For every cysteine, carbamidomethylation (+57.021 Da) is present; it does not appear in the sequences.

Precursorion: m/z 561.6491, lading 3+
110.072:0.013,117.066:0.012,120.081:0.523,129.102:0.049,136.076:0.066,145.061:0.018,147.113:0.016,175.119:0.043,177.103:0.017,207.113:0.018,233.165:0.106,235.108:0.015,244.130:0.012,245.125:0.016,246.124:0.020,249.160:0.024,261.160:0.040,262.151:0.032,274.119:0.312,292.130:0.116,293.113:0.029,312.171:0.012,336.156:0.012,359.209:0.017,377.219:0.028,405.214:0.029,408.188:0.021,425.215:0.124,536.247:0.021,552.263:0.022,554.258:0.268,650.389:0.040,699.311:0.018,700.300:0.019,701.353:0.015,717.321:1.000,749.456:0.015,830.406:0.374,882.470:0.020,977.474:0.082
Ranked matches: no confident match

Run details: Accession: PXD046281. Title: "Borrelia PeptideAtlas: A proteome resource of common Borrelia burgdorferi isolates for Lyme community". Species sampled: Borreliella burgdorferi. Sample details: run type: fraction series; strain: B31-5A4; extract: total proteome, high pH reversed-phase fractionation; fraction: fraction 3.